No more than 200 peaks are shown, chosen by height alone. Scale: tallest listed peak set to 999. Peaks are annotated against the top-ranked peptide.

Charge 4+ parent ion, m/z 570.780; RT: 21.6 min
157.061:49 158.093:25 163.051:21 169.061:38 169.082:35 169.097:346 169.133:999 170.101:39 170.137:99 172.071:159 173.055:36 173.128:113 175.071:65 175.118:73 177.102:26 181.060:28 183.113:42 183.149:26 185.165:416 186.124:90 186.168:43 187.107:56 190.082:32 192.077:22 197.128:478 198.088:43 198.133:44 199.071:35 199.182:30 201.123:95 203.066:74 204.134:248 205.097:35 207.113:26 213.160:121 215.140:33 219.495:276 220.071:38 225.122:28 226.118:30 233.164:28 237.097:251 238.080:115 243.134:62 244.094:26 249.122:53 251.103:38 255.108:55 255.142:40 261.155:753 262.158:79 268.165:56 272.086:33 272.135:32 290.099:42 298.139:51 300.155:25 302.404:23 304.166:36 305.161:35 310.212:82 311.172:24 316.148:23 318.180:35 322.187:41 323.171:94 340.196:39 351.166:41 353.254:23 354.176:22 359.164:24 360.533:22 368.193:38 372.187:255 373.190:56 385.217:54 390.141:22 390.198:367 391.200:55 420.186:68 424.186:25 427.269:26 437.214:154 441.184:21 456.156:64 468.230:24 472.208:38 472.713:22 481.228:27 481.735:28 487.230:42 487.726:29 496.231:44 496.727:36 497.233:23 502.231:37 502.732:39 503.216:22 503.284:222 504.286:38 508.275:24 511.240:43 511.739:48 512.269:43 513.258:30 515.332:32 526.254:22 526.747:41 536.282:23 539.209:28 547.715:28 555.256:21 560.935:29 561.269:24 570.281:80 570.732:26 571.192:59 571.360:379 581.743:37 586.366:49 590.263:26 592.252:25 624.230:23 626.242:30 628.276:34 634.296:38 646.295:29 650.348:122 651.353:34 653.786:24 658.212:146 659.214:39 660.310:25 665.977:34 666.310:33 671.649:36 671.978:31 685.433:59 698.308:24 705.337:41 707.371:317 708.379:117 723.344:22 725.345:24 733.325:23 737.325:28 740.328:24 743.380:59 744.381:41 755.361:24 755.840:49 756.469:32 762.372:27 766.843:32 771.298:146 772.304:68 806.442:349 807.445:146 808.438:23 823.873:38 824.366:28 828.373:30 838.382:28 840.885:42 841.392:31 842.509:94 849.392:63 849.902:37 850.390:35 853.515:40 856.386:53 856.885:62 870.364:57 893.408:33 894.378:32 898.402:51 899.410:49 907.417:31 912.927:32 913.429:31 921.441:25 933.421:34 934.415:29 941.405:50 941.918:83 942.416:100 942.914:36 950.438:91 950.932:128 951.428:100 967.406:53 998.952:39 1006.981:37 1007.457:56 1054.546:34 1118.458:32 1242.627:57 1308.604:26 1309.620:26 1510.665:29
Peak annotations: [(204.134, "y2"), (261.155, "y3"), (390.198, "y4"), (503.284, "y5"), (650.348, "y6"), (707.371, "y7"), (806.442, "y8"), (737.325, "b13(2+)"), (186.124, "y2-H2O"), (187.107, "y2-NH3"), (372.187, "y4-H2O"), (244.094, "int. EGG"), (300.155, "int. LEG"), (304.166, "int. VGF"), (318.180, "int. GFL"), (262.158, "y3 isotope"), (373.190, "y4-H2O isotope"), (391.200, "y4 isotope"), (504.286, "y5 isotope"), (651.353, "y6 isotope"), (708.379, "y7 isotope"), (807.445, "y8 isotope")]
Peptide candidates:
#1 ASYPGKITNSM(ox)FC(cam)VGFLEGGK as its M+1 isotope (prob. 0.70)
#2 ASYP(ox)GKITNSMFC(cam)VGFLEGGK as its M+1 isotope (prob. 0.20)
Precursor neutral mass: 2279.091 Da (M+1 peak)

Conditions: The protease used was trypsin. Recorded with HCD fragmentation (instrument: Q Exactive HF).